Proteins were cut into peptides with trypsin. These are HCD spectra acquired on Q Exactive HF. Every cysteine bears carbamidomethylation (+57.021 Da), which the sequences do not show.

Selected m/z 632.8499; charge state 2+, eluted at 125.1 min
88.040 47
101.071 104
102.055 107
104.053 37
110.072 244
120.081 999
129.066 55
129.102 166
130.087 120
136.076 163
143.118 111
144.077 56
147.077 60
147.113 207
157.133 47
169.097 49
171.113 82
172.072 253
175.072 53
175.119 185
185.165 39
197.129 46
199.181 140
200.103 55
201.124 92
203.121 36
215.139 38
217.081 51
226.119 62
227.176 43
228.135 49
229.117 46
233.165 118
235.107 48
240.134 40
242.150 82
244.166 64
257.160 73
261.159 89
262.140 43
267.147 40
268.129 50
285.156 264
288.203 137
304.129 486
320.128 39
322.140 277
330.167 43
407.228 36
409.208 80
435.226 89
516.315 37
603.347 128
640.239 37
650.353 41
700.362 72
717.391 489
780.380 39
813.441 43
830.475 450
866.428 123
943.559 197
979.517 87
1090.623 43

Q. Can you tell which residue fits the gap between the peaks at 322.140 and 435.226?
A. The gap equals 113.086 and corresponds to leucine or isoleucine (L/I), which has a residue mass of 113.084.

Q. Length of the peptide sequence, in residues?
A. 11 residues.

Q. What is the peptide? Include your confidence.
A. SSFLINSVELR
Conf.: high

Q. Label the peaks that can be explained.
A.
y1: 175.12
y2: 288.20
y4: 516.32
y5: 603.35
y6: 717.39
y7: 830.48
y8: 943.56
y9: 1090.62
b2: 175.07
b3: 322.14
b4: 435.23
y6-NH3: 700.36
y7-NH3: 813.44
y7-NH3^2: 407.23
b3-H2O: 304.13
a2: 147.08
internal-LI-CO: 199.18
internal-VE-CO: 201.12
internal-LI: 227.18
internal-IN: 228.14
internal-VE: 229.12
internal-FL-CO: 233.17
internal-SF: 235.11
internal-FL: 261.16
immonium E: 102.06
immonium F: 120.08

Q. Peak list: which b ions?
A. b2, b3 and b4.